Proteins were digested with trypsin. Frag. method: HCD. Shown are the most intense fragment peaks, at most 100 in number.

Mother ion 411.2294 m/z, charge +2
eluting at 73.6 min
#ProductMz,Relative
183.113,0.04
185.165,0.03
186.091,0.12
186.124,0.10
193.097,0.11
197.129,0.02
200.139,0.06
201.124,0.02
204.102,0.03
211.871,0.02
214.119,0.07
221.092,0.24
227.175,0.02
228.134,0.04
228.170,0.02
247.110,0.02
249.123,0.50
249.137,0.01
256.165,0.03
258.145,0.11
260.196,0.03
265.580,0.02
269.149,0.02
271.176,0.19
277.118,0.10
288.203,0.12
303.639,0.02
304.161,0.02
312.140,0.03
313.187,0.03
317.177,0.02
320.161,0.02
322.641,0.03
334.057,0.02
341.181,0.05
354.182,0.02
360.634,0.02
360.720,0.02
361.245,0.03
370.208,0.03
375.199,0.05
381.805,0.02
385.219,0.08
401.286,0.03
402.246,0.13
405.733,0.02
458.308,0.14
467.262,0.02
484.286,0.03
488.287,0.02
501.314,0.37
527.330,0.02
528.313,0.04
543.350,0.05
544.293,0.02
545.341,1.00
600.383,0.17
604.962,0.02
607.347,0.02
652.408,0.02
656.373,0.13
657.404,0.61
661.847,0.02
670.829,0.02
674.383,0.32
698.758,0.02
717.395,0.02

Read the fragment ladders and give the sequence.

Converting the precursor at m/z 411.2294 (2+) to neutral mass gives 820.444 Da.

We read the y series from the C-terminus, starting from water plus a proton (19.018):
y2 288.203: +269.185 = tentatively L/I + R, order unknown
y3 401.286: +113.083 = L/I
y4 458.308: +57.022 = G
y5 545.341: +87.033 = S
y6 674.383: +129.042 = E
From the final y ion to the full peptide (MH+): 147.07 = F

These singly charged ions give only part of the sequence: FESGL{269.185}. Mass does not tell L from I, so L stands for either.

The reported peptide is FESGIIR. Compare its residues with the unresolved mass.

Gap 269.185 -> IR (269.185)
Total: 820.444 Da calculated, 820.444 Da from the precursor.

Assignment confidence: 0.99
Assigned peaks:
* 227.175 = II internal
* 249.123 = a2
* 258.145 = SGI internal
* 271.176 = y2-NH3
* 277.118 = b2
* 288.203 = y2
* 401.286 = y3
* 458.308 = y4
* 527.330 = y5-H2O
* 528.313 = y5-NH3
* 545.341 = y5
* 656.373 = y6-H2O
* 674.383 = y6
Further peaks fit a co-eluting peptide: YGVVNIR, 2+, precursor 410.74. Ions: b2 221.092, b3 320.161, y3 402.246, y4 501.314, y5 600.383, y6 657.404